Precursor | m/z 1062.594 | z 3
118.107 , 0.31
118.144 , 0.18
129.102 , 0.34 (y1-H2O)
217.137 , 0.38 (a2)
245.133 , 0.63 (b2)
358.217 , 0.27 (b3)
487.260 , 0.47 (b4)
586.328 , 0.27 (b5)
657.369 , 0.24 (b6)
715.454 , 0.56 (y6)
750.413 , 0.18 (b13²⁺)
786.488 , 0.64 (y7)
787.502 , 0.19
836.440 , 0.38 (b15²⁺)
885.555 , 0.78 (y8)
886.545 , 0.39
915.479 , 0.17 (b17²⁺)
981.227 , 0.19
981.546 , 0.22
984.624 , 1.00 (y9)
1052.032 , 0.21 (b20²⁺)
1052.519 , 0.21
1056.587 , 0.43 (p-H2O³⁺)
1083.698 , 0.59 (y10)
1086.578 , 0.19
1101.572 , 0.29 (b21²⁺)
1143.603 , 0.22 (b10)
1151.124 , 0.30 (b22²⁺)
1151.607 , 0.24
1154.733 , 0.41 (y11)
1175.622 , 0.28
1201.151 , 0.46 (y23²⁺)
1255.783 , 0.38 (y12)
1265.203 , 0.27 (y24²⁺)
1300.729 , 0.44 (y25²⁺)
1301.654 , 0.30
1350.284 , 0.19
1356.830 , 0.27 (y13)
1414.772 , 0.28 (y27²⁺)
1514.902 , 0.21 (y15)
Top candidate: MLIEVAKTQEKEVGDGTTTAVVVAGELLRK - near certain
PTMs: none | Calculated mass: 3184.7377 Da | Share of listed intensity explained: 79% | Measured neutral mass: 3184.760 Da

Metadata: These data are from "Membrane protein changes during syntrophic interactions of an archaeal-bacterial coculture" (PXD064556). The study covers Nitratidesulfovibrio vulgaris str. Hildenborough and Methanococcus maripaludis S2. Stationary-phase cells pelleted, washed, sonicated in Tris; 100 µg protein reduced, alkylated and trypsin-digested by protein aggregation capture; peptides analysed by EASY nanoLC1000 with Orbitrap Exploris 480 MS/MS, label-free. Sample conditions: treatment: monoculture; material: whole cells; medium: CCMA medium, anaerobic, 37 °C; time: stationary phase. Enzyme used for proteolysis: trypsin. Instrument: Orbitrap Exploris 480 (fragmentation by HCD).